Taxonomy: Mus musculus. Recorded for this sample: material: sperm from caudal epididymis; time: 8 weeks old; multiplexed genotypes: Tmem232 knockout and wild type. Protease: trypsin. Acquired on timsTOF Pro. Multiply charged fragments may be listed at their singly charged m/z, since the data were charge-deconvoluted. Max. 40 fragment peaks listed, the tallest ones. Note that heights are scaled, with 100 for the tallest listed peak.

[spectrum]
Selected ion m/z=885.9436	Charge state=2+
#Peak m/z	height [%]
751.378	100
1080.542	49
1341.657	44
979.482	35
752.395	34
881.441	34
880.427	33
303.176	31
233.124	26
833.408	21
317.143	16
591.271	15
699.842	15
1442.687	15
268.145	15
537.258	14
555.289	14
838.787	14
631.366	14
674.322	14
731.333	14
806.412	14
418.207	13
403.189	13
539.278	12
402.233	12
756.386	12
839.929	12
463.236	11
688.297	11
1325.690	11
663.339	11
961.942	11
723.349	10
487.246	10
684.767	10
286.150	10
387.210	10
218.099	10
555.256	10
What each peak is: y3 = 303.176, y4 = 418.207, y5 = 555.256, y7 = 751.378, y8 = 880.427, y9 = 979.482, y10 = 1080.542, y13 = 1341.657, y14 = 1442.687, b5 = 487.246, y3-NH3 = 286.150, y5-H2O = 537.258, y16-H2O++ = 833.408, b7-NH3 = 674.322
Call: SQLTGGFTVEPVHDGAR
Probability: 99%
Elemental formula: C76H119N23O26
Calculated monoisotopic mass: 1769.8697 Da
Precursor mass error: +1.7 ppm
Intensity explained: 51%
Cleavages seen: 10 of 16
Protein match: Basement membrane-specific heparan sulfate proteoglycan core protein (Hspg2, Q05793)
Residues: 1365-1381
Species: Mus musculus
Measured neutral mass: 1769.873 Da
Specificity: one end was not made by the enzyme
Order not shown by the fragments: S1-L3, G6-F7, P11-V12, G15-R17